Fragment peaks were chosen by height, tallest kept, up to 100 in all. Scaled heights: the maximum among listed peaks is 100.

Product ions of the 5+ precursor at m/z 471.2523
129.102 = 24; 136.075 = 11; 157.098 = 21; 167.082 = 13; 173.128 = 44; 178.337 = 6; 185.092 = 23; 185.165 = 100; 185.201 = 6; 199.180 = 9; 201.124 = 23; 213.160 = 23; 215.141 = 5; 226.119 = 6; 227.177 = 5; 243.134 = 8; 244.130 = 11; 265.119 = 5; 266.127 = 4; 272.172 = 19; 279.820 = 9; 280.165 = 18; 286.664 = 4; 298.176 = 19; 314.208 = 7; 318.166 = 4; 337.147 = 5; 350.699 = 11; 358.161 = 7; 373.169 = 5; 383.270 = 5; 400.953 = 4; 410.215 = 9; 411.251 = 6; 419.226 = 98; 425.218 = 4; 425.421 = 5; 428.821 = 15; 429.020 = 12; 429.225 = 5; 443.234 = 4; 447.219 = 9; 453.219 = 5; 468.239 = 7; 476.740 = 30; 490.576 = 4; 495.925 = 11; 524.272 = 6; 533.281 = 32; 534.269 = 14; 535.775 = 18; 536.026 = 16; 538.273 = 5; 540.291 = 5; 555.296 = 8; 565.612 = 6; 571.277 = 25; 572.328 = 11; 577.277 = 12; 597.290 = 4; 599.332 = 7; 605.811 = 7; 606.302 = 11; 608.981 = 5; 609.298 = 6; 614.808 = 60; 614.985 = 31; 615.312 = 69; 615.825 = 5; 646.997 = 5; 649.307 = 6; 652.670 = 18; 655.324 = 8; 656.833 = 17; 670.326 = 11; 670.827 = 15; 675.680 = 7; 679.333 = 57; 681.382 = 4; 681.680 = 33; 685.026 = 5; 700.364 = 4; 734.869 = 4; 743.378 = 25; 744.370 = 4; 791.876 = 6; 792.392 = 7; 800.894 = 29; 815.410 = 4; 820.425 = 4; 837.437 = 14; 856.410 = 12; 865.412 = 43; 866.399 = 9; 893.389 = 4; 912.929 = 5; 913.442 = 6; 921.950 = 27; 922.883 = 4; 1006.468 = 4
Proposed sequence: LVPSLLEDKEYLDHQSGRPR [0.99]
Formula: C103H166N30O33
Precursor error: +0.7 ppm
Explained intensity: 80%
Cleavages seen: 15 of 19
Residues the ladder does not order: L1-V2, S16-R18, P19-R20
Interpreted peaks: 136.08 imm. Y | 157.10 internal PS-CO | 167.08 internal PS-H2O | 173.13 internal SL-CO | 185.09 internal PS | 185.17 a2 | 199.18 internal LL-CO | 201.12 internal SL | 213.16 b2 | 215.14 internal LE-CO | 227.18 internal LL | 243.13 internal LE | 244.13 internal DK | 266.13 internal HQ | 272.17 y2 | 279.82 y7+++ | 280.17 internal PSL-H2O | 286.66 y5++ | 298.18 internal PSL | 314.21 internal SLL | 318.17 y8+++ | 350.70 y6++ | 358.16 internal LED | 373.17 internal EDK | 410.22 y10+++ | 411.25 y3-NH3 | 419.23 y7++ | 428.82 y18^5 | 429.02 y18^5 isotope | 453.22 y11+++ | 476.74 y8++ | 495.93 y12+++ | 524.27 y9-H2O++ | 533.28 y9++ | 534.27 y13+++ | 555.30 y5-NH3 | 572.33 y5 | 577.28 y14+++ | 605.81 y10-H2O++ | 606.30 y10-NH3++ | 614.81 y10++ | 614.99 y15+++ | 615.31 y10++ isotope | 652.67 y16+++ | 670.33 y11-H2O++ | 670.83 y11-NH3++ | 679.33 y11++ | 681.68 y17+++ | 734.87 y12-NH3++ | 743.38 y12++ | 791.88 y13-H2O++ | 792.39 y13-NH3++ | 800.89 y13++ | 820.43 y7-NH3 | 837.44 y7 | 856.41 y14-H2O++ | 865.41 y14++ | 913.44 y15-NH3++ | 921.95 y15++

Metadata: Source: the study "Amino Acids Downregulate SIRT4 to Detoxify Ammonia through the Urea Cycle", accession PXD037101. The origin of the sample is Mus musculus. Cleaved with trypsin. These are HCD spectra acquired on Orbitrap Fusion Lumos.